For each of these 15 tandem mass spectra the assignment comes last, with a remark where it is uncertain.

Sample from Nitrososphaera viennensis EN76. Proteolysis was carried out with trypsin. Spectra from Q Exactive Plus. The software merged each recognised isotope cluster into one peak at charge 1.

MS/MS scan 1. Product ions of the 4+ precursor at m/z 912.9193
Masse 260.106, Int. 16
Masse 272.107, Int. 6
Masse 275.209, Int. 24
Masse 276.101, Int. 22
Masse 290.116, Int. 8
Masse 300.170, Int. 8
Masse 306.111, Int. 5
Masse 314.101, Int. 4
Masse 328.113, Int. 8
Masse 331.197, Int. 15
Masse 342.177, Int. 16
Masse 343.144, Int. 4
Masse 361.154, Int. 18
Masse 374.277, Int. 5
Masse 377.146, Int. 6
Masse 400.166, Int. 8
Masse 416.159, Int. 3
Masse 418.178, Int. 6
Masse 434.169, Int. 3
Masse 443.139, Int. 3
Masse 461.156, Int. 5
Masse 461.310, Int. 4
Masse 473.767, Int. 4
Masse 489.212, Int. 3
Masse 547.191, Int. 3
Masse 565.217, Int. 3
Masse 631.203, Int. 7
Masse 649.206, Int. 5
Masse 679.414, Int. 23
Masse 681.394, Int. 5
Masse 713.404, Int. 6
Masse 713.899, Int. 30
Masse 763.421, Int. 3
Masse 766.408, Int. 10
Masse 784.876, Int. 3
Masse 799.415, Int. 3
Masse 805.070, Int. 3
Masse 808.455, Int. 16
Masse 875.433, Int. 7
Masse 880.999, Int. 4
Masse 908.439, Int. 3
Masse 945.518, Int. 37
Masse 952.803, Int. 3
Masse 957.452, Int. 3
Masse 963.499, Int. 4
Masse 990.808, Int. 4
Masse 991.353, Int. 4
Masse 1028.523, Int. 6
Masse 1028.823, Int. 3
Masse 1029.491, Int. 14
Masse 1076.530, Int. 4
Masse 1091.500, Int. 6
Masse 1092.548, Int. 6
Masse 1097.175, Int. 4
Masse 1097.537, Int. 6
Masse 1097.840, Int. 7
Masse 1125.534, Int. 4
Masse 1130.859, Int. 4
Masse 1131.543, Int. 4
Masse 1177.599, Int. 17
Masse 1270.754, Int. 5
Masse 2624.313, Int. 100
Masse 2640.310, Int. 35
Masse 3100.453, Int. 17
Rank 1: unassigned
Neutral mass: 3647.648 Da

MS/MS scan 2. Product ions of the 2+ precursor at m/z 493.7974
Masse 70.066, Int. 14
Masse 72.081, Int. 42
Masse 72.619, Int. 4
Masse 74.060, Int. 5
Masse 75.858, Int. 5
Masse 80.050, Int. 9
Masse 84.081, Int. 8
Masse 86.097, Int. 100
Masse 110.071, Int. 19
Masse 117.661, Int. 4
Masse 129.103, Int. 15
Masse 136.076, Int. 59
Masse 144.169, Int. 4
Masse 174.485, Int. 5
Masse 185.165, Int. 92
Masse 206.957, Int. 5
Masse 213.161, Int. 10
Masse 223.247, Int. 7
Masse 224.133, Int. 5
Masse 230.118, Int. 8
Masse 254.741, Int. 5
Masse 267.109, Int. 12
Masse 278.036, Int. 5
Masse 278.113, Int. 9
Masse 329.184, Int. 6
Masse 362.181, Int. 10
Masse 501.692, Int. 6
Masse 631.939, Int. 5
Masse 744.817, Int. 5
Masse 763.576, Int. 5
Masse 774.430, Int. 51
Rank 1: not identified
Neutral mass: 985.580 Da

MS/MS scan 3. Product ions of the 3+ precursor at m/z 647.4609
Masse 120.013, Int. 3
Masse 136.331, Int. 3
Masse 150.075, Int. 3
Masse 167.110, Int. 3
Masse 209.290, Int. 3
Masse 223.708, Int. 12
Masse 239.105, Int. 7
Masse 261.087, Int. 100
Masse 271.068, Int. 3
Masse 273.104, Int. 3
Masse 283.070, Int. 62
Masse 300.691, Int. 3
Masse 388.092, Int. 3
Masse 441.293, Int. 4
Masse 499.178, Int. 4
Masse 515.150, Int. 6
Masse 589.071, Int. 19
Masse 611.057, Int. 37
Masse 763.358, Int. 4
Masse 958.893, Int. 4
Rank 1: no peptide assigned
Neutral mass: 1939.361 Da

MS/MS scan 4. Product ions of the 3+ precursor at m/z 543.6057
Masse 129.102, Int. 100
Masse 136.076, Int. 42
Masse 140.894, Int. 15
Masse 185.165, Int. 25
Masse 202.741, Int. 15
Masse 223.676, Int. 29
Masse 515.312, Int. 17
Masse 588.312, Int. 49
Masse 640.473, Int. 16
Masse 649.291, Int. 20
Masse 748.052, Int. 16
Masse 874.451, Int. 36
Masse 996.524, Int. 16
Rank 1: RTFEDYTKDAVQR (possible, 60%)
Neutral mass: 1627.795 Da
Fragment assignments: y5 588.312, immonium Y 136.076, b5 649.291

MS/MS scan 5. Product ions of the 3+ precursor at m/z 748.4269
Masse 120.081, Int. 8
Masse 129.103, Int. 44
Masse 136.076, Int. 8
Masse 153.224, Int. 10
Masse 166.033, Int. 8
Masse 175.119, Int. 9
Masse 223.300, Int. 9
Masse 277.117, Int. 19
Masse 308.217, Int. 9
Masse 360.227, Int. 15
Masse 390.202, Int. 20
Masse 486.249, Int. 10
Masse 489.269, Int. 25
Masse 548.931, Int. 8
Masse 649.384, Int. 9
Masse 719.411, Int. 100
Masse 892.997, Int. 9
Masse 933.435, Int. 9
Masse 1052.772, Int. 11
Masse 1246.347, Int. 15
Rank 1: not identified
Neutral mass: 2242.259 Da

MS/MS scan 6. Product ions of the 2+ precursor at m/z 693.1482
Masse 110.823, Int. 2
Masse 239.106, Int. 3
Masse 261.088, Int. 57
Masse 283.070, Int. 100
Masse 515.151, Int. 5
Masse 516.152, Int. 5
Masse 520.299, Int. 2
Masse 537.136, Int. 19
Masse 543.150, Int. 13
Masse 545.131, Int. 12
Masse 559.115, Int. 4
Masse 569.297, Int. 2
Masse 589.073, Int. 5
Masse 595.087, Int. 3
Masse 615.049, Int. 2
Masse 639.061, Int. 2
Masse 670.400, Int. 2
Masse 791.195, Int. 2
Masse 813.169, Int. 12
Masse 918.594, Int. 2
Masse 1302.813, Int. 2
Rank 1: unidentified
Neutral mass: 1384.282 Da

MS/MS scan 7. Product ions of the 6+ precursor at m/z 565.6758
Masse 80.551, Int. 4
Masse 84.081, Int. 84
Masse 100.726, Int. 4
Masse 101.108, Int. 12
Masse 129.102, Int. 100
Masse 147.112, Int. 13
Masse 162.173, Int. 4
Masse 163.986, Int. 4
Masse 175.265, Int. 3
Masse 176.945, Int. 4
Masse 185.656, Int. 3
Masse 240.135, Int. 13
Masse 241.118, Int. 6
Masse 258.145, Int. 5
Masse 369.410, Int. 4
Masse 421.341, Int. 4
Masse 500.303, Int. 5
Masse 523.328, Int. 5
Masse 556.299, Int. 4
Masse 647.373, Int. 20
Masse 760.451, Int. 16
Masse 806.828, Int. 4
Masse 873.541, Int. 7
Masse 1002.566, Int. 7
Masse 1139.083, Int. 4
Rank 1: not identified
Neutral mass: 3388.011 Da

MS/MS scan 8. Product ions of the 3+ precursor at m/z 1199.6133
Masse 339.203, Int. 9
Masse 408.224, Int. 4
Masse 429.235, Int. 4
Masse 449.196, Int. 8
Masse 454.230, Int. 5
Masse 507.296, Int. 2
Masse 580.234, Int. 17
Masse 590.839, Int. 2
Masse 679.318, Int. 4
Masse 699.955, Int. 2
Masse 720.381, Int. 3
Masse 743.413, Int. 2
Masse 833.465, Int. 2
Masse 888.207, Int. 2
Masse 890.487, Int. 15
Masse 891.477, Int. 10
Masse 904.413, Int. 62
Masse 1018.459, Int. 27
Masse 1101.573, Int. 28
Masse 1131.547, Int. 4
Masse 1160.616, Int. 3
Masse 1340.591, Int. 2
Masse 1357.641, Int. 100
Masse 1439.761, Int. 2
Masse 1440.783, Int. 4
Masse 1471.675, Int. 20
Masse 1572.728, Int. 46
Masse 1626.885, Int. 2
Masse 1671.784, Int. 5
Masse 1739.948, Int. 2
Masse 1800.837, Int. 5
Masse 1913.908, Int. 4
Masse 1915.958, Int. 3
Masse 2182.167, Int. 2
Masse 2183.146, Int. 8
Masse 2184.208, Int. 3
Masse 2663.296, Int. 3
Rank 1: unidentified
Neutral mass: 3595.818 Da

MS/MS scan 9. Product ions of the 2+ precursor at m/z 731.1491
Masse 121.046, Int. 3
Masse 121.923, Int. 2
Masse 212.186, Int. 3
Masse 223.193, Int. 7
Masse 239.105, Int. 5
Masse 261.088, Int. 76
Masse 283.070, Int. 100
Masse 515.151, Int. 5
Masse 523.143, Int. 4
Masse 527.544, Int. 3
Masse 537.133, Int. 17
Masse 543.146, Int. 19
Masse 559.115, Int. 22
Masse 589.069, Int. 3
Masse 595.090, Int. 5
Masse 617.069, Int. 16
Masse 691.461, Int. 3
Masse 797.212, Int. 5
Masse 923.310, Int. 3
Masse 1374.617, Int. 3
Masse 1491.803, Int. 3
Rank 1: none found
Neutral mass: 1460.284 Da

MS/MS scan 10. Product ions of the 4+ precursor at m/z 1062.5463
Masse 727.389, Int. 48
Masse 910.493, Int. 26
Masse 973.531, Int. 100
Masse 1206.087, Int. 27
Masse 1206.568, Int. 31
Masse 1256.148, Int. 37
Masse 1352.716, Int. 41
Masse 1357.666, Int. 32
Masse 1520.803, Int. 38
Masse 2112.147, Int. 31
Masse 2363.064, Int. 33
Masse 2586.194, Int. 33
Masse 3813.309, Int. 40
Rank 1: KALELGDFVTYNLATTVLADEVKDEQHTEDVLNSLEVK (possible, 60%)
Neutral mass: 4246.156 Da
Fragment assignments: b9 973.531, b7 727.389, y21^2+ 1206.087, b17-17^2+ 910.493

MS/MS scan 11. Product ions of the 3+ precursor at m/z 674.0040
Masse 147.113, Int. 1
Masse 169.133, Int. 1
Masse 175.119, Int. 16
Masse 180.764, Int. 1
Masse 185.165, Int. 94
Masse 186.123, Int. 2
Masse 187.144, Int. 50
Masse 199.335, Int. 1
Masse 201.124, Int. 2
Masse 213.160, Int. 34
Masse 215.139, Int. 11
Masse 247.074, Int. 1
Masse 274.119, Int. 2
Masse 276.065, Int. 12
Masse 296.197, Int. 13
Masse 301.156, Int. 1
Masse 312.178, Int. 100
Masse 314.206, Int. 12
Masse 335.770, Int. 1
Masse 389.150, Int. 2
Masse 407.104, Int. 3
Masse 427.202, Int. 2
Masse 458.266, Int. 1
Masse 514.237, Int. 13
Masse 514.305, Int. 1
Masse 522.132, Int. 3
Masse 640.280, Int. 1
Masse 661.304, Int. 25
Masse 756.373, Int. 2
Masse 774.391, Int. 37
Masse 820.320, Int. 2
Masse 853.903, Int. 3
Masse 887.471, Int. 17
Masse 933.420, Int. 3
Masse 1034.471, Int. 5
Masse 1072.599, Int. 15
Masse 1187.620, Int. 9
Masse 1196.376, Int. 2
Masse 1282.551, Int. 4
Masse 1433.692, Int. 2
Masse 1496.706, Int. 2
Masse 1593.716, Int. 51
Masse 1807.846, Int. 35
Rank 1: not identified
Neutral mass: 2018.990 Da

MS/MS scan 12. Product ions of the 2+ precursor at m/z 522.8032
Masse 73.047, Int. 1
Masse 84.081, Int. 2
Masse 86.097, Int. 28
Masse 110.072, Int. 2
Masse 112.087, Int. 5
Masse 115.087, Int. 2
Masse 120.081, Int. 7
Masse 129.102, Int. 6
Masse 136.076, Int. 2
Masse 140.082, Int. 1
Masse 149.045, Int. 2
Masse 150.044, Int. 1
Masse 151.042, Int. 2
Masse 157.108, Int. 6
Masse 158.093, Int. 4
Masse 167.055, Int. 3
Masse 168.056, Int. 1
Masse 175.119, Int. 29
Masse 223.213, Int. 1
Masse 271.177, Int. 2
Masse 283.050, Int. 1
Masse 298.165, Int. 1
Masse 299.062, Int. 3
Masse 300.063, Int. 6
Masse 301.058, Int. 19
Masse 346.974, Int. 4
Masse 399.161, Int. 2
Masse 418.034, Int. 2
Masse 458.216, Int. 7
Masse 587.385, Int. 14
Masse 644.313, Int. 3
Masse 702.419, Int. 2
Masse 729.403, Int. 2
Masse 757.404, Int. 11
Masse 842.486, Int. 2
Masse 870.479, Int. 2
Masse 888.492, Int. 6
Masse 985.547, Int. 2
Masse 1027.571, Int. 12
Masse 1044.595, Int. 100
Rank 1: RWDVSLIR (probable, 95%)
Theoretical neutral mass: 1043.5876 Da
Share of listed intensity explained: 72%
Neutral mass: 1043.592 Da
Fragment assignments: prec 1044.595, y1 175.119, immonium L/I 86.097, y5 587.385, b6 757.404, b3 458.216, y7 888.492, y1-18 157.108, immonium R-17 112.087, y1-17 158.093, b5 644.313, y2-17 271.177, b7 870.479, a7 842.486, a6 729.403, y6 702.419

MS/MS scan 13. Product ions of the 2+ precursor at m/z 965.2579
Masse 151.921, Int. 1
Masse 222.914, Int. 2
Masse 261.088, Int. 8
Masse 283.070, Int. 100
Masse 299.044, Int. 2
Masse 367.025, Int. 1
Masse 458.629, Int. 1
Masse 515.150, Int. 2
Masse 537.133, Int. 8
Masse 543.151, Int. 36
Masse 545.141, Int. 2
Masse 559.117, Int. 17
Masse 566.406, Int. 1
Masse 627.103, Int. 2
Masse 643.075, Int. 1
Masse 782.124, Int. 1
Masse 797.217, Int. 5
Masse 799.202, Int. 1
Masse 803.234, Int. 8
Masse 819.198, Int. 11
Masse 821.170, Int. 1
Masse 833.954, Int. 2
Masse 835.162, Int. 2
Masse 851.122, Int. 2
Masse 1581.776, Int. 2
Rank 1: unidentified
Neutral mass: 1928.501 Da

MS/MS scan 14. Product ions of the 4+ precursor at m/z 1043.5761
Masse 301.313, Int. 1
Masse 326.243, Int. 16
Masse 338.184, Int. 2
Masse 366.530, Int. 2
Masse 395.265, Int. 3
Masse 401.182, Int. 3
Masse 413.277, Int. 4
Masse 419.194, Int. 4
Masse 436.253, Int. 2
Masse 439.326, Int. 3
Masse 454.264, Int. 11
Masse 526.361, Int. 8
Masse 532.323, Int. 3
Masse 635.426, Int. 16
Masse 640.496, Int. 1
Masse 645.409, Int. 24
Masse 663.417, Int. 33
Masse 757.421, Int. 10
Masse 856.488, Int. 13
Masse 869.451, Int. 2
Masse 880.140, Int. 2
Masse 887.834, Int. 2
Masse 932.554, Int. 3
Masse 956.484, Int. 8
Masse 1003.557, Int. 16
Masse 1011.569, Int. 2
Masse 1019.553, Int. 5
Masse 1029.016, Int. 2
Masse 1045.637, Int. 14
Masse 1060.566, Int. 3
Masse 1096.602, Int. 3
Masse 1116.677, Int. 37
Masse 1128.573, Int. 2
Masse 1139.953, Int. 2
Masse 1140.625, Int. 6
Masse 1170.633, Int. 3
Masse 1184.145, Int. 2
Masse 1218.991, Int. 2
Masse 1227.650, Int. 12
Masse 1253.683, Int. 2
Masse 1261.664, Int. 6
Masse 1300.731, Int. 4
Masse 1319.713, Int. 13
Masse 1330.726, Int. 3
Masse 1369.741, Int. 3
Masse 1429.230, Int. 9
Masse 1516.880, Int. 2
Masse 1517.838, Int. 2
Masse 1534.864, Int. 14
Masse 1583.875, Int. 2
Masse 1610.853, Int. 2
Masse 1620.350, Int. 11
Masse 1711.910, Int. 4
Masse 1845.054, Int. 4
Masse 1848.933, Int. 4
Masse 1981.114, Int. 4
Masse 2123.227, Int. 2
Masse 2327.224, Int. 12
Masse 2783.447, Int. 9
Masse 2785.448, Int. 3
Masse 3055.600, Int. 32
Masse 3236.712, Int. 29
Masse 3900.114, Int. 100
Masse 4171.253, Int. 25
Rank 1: IIVISHPTAIAPGYTPVLHAHTAQVAATISHFVSK[+42.0106]IDPR (probable, 90%)
Theoretical neutral mass: 4170.2742 Da
Share of listed intensity explained: 66%
Neutral mass: 4170.275 Da
Fragment assignments: b37 3900.114, b11 1116.677, b6 663.417, y28 3055.600, b6-18 645.409, y8 1003.557, b3 326.243, a6 635.426, b15 1534.864, b10 1045.637, y7 856.488, y10 1227.650, int(PTAIA) 454.264, y6 757.421, b5 526.361, y9 1140.625, int(IVIS) 413.277, b19 1981.114, int(PGYT) 419.194, b9 932.554, y25^2+ 1369.741, y19^2+ 1060.566, b4 439.326, int(ISH) 338.184

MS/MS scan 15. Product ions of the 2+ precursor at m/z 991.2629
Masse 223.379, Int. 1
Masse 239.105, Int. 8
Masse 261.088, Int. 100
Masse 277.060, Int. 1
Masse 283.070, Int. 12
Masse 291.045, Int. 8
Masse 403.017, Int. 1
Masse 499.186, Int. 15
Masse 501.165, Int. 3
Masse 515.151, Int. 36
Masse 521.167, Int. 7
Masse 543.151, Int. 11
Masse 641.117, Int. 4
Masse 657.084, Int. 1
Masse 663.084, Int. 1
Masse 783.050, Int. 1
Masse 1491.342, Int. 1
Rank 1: no confident match
Neutral mass: 1980.511 Da